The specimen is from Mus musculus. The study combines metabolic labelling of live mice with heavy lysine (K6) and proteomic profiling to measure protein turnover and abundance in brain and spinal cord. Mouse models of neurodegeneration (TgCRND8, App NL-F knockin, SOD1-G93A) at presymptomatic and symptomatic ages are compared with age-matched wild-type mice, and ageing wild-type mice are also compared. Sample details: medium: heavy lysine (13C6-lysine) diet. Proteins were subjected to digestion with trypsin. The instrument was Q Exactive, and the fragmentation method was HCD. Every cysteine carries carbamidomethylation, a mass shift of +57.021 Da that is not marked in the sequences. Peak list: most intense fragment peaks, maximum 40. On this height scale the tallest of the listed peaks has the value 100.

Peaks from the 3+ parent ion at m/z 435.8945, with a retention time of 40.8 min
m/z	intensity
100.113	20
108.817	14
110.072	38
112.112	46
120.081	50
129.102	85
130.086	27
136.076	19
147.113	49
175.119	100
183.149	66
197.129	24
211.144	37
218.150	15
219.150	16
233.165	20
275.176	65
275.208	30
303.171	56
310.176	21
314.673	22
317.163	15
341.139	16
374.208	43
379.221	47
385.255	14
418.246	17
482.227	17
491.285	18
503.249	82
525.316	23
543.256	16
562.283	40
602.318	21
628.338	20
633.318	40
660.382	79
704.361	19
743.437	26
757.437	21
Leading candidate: [Delta:H(2)C(2)]-YLAEVAAGDDKK (fairly high, 90%)
Calculated mass: 1304.6612 Da
Bond coverage: 8 of 11
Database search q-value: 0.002
From protein: 14-3-3 protein zeta/delta (Ywhaz, P63101)
Residues: 128-139
Taxon: Mus musculus
Order taken from the database: Y1-L2, G8-D10
Ions assigned:
y1-H2O: 129.102
b4: 503.249
a2: 275.176
b2: 303.171
y1: 147.113
b3: 374.208
y5: 562.283
y6: 633.318
y2: 275.208
y1-NH3: 130.086
b5: 602.318
y7: 704.361
Y immonium: 136.076
y6++: 317.163